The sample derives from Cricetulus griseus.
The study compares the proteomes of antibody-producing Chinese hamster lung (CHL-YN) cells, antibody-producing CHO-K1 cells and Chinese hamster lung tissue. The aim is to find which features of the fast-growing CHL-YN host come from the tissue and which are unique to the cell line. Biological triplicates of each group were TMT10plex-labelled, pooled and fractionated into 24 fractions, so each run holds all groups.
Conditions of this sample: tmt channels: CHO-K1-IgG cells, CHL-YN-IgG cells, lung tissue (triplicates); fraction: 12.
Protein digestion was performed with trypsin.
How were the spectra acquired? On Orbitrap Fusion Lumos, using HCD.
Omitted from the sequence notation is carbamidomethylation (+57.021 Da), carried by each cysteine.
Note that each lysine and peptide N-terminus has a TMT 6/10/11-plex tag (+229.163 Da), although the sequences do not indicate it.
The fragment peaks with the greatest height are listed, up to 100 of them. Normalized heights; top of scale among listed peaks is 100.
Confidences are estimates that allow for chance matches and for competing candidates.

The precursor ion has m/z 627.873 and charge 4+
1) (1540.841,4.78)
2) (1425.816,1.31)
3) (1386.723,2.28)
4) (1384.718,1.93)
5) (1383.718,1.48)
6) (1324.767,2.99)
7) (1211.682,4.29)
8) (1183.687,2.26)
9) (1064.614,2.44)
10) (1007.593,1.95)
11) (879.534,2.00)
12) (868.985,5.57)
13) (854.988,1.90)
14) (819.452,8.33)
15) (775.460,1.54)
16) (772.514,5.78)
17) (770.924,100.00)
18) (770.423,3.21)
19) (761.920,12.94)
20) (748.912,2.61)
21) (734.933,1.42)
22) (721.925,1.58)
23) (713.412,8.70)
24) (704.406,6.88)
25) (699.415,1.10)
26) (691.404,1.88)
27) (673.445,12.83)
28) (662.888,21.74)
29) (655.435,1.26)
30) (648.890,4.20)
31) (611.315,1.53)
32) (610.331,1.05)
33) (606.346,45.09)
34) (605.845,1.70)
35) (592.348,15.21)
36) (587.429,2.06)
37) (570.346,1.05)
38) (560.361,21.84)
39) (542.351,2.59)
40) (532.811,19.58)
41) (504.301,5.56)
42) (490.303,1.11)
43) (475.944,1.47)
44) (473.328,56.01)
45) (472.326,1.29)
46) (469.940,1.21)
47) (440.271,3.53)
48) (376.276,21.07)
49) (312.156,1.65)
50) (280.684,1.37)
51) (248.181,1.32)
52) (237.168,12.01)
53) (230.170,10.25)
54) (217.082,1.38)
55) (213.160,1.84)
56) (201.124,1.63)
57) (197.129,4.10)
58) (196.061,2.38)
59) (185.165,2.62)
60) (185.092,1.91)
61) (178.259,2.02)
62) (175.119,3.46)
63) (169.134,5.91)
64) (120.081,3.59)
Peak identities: y1 (376.276), y2 (473.328), y2++ (237.168), y3 (560.361), y3++ (280.684), y4 (673.445), y5 (772.514), b1 (587.429), b3 (879.534), b3++ (440.271), b4 (1007.593), b4++ (504.301), b5 (1064.614), b5++ (532.811), b6 (1211.682), b6++ (606.346), b7 (1324.767), b7++ (662.888), b8 (1425.816), b8++ (713.412), b9 (1540.841), b9++ (770.924), b10++ (819.452), b11++ (868.985), y3-H2O (542.351), y4-H2O (655.435), b8-H2O++ (704.406), b9-H2O++ (761.920), a6 (1183.687), internal PV-CO (169.134), internal SP (185.092), internal VL-CO (185.165), internal PV (197.129), internal LS (201.124), internal VL (213.160), internal TD (217.082), internal DPV (312.156), Imm-F (120.081), cleaved tag (230.170)
ID: KYEQGFITDPVVLSPK
Assignment confidence: high, 99%
Mods: only the fixed ones; Molecular formula: C109[13C]12H193N22[15N]3O31; Theoretical neutral mass: 2507.4608 Da; Backbone bonds with an ion: 14 of 15; Order not shown by the fragments: Y2-E3